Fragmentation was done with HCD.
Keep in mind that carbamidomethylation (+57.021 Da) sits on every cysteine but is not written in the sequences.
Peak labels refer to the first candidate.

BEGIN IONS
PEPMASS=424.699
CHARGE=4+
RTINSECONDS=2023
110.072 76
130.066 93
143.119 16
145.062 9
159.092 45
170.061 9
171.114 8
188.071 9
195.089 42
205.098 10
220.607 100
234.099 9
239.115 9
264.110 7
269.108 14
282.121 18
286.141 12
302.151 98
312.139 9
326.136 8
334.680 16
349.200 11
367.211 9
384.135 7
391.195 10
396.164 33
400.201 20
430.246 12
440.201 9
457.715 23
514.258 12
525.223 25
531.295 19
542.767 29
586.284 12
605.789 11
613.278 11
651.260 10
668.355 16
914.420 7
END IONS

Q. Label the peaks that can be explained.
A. y1 +W 205.098; y2 +P 302.151; y3 +K 430.246; y4 +T 531.295; y5 +H 668.355; y5²⁺ 334.680; y6²⁺ +M 400.201; y7 +D 914.420; y7²⁺ 457.715; y8²⁺ +L 514.258; y9²⁺ +G 542.767; y10²⁺ +S 586.284; y10³⁺ 391.195; b2 +HG 195.089; b3 +S 282.121; b5 +WG 525.223; y11-H2O²⁺ 605.789; b3-H2O 264.110; b7-H2O 651.260; b7-H2O²⁺ 326.136; internal GL-CO 143.119; internal GS 145.062; internal GL 171.114; internal HT 239.115; internal MH 269.108; internal GLD 286.141; internal HTK-H2O 349.200; internal HTK 367.211; internal DMH 384.135; H immonium 110.072; W immonium 159.092

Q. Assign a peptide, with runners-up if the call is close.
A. HGSWGSGLDMHTKPW
Conf.: secure, 99%
Lower-ranked matches: n/a

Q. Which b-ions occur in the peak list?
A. b2, b3 and b5.

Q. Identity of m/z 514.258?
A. m/z 514.258, ion y8²⁺, the last 8 residues (LDMHTKPW), charge 2+.

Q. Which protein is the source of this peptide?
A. Betaine--homocysteine S-methyltransferase 1 (BHMT, Q93088), residues 328 to 342 (not unique: other genes encoding it, 1).